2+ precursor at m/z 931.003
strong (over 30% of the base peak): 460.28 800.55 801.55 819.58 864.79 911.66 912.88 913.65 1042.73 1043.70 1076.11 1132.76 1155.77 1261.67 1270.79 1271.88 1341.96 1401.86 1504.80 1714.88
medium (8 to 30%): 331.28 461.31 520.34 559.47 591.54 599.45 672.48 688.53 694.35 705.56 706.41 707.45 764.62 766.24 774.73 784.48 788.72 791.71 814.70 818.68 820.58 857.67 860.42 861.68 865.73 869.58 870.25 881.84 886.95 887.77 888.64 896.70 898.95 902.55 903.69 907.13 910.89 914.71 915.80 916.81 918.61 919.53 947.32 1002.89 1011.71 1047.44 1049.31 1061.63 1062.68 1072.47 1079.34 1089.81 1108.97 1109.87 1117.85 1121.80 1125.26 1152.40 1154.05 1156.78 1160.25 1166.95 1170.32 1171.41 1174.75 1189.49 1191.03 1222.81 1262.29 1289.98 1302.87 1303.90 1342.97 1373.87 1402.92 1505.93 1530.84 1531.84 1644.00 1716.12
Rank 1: AGVEYADLIEQLVELAK
Probability correct: 99%
Formula: C84H137N19O28 | Calculated mass: 1859.9880 Da | Share of listed intensity explained: 49% | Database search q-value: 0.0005 | Termini: one end was not made by the enzyme | Stretches of unproven order: A1-E4, I9-E10
Annotation: 331.28 -> y3 | 460.28 -> y4 | 461.31 -> y4 13C | 520.34 -> b5 | 559.47 -> y5 | 591.54 -> b6 | 672.48 -> y6 | 688.53 -> b7-H2O | 706.41 -> b7 | 707.45 -> b7 13C | 800.55 -> y7 | 819.58 -> b8 | 820.58 -> b8 13C | 1042.73 -> y9 | 1043.70 -> y9 13C | 1061.63 -> b10 | 1062.68 -> b10 13C | 1155.77 -> y10 | 1156.78 -> y10 13C | 1189.49 -> b11 | 1270.79 -> y11 | 1271.88 -> y11 13C | 1302.87 -> b12 | 1303.90 -> b12 13C | 1341.96 -> y12 | 1342.97 -> y12 13C | 1401.86 -> b13 | 1402.92 -> b13 13C | 1504.80 -> y13 | 1505.93 -> y13 13C | 1530.84 -> b14 | 1531.84 -> b14 13C | 1644.00 -> b15 | 1714.88 -> b16

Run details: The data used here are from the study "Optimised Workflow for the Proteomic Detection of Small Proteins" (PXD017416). Organism(s): Bacillus subtilis subsp. subtilis str. 168. Experimental condition: strain: 168 trp+; material: cells (intracellular proteins); extract: Lys-C digest; method: LTQ Orbitrap Elite, CID. The fragments were produced by CID. Low-resolution MS/MS; allow 0.5 m/z on fragment masses.